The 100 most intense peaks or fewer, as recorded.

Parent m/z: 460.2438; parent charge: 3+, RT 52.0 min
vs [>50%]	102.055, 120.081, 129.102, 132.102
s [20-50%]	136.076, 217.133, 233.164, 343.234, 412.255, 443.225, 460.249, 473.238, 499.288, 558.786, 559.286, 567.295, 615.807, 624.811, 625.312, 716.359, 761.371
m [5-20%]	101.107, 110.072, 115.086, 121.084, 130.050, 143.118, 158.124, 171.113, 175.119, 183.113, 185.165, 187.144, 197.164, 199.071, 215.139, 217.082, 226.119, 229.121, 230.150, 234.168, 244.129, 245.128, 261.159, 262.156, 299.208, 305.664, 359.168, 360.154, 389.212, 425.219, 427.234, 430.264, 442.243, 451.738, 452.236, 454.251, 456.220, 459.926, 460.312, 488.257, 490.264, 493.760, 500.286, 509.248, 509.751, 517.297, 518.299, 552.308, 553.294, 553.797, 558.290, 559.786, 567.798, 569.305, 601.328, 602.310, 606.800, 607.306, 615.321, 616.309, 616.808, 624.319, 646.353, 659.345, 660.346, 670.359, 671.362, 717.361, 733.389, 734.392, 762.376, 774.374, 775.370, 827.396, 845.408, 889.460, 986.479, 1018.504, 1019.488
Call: KTISSEDKPFNL
Conf.: high
Modifications: none
Calculated monoisotopic mass: 1377.7140 Da
Error: -3.2 ppm
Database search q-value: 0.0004
Peak assignments: 132.102 is y1 | 490.264 is y4 | 733.389 is y6 | 230.150 is b2 | 343.234 is b3 | 430.264 is b4 | 517.297 is b5 | 761.371 is b7 | 889.460 is b8 | 493.760 is b9²⁺ | 567.295 is b10²⁺ | 624.319 is b11²⁺ | 229.121 is y2-NH3 | 473.238 is y4-NH3 | 601.328 is y5-NH3 | 716.359 is y6-NH3 | 845.408 is y7-NH3 | 412.255 is b4-H2O | 499.288 is b5-H2O | 558.290 is b10-H2O²⁺ | 558.786 is b10-NH3²⁺ | 615.321 is b11-H2O²⁺ | 615.807 is b11-NH3²⁺ | 101.107 is a1 | 460.249 is p³⁺ | 187.144 is TI-CO internal | 199.071 is SE-H2O internal | 215.139 is TI internal | 217.082 is SE internal | 217.133 is PF-CO internal | 244.129 is DK internal | 245.128 is PF internal | 102.055 is Imm-E | 120.081 is Imm-F | 121.084 is Imm-F iso1 | 500.286 is b5-H2O iso1 | 518.299 is b5 iso1 | 559.286 is b10-NH3²⁺ iso1 | 559.786 is b10-NH3²⁺ iso2 | 567.798 is b10²⁺ iso1 | 616.309 is b11-NH3²⁺ iso1 | 616.808 is b11-NH3²⁺ iso2 | 717.361 is y6-NH3 iso1 | 734.392 is y6 iso1 | 762.376 is b7 iso1

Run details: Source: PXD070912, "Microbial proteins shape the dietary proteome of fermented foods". Recorded for this sample: material: tempeh; extract: SDS lysate, S-Trap tryptic peptides. Digestion protease: trypsin. MS2 spectra: HCD, acquired on Orbitrap Exploris 480.